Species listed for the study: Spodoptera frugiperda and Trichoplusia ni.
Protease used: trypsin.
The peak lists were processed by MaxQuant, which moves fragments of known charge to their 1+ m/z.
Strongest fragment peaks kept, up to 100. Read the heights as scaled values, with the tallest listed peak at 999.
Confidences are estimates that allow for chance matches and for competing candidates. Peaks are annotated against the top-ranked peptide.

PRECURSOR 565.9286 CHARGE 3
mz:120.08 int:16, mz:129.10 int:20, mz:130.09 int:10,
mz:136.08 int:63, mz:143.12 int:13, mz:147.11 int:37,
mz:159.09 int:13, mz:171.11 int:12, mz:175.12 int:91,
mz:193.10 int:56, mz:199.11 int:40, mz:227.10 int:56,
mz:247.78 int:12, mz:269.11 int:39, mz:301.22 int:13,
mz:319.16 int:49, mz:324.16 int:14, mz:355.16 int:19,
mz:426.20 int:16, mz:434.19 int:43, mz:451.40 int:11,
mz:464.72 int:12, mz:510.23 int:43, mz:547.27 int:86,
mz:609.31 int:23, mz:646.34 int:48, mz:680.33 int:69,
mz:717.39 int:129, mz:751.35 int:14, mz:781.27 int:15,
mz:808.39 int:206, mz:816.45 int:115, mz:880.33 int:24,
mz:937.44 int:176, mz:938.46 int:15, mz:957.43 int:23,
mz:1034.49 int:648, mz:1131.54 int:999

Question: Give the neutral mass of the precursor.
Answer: Mass (neutral) 1694.764 Da, computed as (m/z − 1.00728) × 3.

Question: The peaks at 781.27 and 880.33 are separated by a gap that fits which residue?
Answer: Between the peaks lies a gap of 99.06, matching valine (V), for which the residue mass is 99.07.

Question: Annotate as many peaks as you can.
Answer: {"y1": 147.11, "y3": 319.16, "y4": 434.19, "y5": 547.27, "y6": 646.34, "y7": 717.39, "y8": 816.45, "b8": 781.27, "b9": 880.33, "y1-18": 129.10, "y1-17": 130.09, "a2": 193.10, "imm Y": 136.08}

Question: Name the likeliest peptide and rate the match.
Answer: GYGSDDDAVVAVIDGDK - 0.99

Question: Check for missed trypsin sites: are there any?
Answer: Missed cleavages: none.

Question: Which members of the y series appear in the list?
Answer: y1, y3, y4, y5, y6, y7 and y8.

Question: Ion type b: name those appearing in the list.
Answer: b8 and b9.